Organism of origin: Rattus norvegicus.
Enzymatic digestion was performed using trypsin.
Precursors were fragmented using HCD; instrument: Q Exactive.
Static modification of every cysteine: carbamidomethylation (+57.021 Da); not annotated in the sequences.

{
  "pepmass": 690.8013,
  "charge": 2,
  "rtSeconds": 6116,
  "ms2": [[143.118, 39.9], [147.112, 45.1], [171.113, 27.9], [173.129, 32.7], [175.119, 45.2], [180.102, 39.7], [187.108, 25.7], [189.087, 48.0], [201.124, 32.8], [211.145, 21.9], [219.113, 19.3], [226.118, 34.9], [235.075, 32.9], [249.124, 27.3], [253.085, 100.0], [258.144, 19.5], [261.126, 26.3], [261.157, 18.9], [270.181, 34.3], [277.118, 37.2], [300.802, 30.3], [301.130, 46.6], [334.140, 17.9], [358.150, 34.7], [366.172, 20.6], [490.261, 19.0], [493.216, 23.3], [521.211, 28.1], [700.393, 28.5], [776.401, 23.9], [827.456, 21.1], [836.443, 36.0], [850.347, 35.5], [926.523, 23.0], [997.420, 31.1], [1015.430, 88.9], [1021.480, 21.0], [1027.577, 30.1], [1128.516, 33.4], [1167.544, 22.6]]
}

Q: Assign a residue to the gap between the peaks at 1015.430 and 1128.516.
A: gap=113.086; residue=leucine or isoleucine (L/I); residue mass=113.084

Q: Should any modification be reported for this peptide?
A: Yes, report oxidation on M10.

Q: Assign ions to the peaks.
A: 189.09 -> y2-64, 235.08 -> y2-18, 253.09 -> y2, 301.13 -> b2, 358.15 -> b3, 366.17 -> y3, 493.22 -> a4, 521.21 -> b4, 850.35 -> b7-18, 997.42 -> b8-18, 1015.43 -> b8, 1128.52 -> b9

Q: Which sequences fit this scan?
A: YHGYPYSFLM(+15.99)S
P(correct): 99%